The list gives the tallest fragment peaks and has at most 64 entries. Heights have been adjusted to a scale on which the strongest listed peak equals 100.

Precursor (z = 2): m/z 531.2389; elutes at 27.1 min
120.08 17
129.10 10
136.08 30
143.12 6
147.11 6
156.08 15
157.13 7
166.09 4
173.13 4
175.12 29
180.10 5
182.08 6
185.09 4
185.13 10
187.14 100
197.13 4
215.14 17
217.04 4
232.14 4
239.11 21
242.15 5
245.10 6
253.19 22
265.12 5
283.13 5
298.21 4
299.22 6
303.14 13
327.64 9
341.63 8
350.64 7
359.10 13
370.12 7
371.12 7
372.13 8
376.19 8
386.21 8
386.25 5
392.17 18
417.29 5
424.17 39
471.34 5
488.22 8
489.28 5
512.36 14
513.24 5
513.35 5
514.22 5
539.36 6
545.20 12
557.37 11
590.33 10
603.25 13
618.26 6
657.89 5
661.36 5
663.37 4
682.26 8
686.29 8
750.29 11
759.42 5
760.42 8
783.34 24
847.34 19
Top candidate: TIPM(+15.99)DGQHF
How sure: very high, 99%
Modified residues: oxidation on M4; Monoisotopic mass: 1060.4648 Da; Cleavages seen: 6 of 8; Species: Homo sapiens; Measured neutral mass: 1060.463 Da; Residues the ladder does not order: T1-I2, G6-Q7
Peak identities: imm F = 120.08, y1 = 166.09, a2 = 187.14, b2-H2O = 197.13, b2 = 215.14, y2 = 303.14, y7-CH4SO(2+) = 392.17, y7(2+) = 424.17, y4 = 488.22, int. PM(+15.99)DGQ = 545.20, y5 = 603.25, int. PM(+15.99)DGQH = 682.26, y6-CH4SO = 686.29, y6 = 750.29, y7-CH4SO = 783.34, y7 = 847.34

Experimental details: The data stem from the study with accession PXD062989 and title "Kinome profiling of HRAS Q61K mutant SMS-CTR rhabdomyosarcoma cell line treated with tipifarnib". Biological source: Homo sapiens. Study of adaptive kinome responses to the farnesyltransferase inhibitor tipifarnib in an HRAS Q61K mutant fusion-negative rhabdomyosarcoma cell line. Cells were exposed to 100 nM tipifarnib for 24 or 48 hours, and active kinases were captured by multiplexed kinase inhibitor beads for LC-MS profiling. Experimental condition: strain: SMS-CTR; material: rhabdomyosarcoma cell line; genotype: HRAS Q61K mutant; extract: multiplexed kinase inhibitor bead enrichment. Proteolysis was carried out with trypsin. These are HCD spectra acquired on Q Exactive HF.